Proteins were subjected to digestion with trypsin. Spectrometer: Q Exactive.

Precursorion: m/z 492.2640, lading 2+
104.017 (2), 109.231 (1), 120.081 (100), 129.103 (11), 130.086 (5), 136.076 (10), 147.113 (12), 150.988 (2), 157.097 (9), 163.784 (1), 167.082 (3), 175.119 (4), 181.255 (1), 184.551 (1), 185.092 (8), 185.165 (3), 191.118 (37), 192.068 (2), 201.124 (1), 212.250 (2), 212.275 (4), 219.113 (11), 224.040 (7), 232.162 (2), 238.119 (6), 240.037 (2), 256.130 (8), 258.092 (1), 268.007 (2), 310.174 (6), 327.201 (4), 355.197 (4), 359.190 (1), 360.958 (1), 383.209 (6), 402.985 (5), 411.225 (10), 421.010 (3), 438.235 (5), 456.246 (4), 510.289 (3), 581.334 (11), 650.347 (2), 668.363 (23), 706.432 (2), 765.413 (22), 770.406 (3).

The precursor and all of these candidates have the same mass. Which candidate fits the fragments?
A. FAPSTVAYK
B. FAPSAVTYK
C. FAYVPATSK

B - FAPSAVTYK. In terms of matched b and y ions, the counts are 7 for A, 9 for B and 4 for C.

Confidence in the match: 99%
Matched peaks:
120.081	immonium F
129.103	y1-H2O
130.086	y1-NH3
136.076	immonium Y
147.113	y1
157.097	internal-PS-CO
167.082	internal-PS-H2O
185.092	internal-PS
191.118	a2
201.124	internal-VT
219.113	b2
238.119	internal-APS-H2O
256.130	internal-APS
310.174	y2
355.197	internal-PSAV
359.190	internal-SAVT
383.209	y7^2
411.225	y3
456.246	internal-PSAVT
510.289	y4
581.334	y5
650.347	y6-H2O
668.363	y6
765.413	y7